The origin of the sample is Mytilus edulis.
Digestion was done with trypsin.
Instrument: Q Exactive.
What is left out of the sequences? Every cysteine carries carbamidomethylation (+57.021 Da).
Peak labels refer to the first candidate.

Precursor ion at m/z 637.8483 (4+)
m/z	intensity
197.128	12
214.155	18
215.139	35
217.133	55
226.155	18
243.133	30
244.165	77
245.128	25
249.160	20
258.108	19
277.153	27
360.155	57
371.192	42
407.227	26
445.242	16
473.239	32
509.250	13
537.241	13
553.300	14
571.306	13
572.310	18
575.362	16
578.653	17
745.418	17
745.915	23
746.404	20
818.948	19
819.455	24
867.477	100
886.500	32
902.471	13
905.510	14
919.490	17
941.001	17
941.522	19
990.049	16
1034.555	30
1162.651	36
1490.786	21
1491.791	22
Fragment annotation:
m/z 244.165: y2
m/z 407.227: y3
m/z 905.510: y7
m/z 1034.555: y8
m/z 1162.651: y9
m/z 745.418: y12 2+
m/z 818.948: y13 2+
m/z 867.477: y14 2+
m/z 578.653: y14 3+
m/z 941.001: y15 2+
m/z 243.133: b2
m/z 371.192: b3
m/z 571.306: b5
m/z 226.155: y2-H2O
m/z 553.300: b5-H2O
m/z 215.139: a2
m/z 217.133: int PF-CO
m/z 245.128: int PF
m/z 258.108: int EQ
m/z 360.155: int PFD
m/z 445.242: int ISPF
m/z 473.239: int PFDL
m/z 572.310: int PFDLV
m/z 745.915: y12 2+ iso1
m/z 819.455: y13 2+ iso1
Proposed peptides:
- IEQISPFPFDLVKEEIQKYPK	near certain
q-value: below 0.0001 | Source protein: oxoglutarate dehydrogenase (succinyl-transferring) (MEDL_47223, A0A8S3TLU8) | Residues: 682-702 | Protein's organism: Mytilus edulis | Neutral mass: 2547.364 Da | Order taken from the database: I1-E2, I4-S5, D10-V12, E15-K18, P20-K21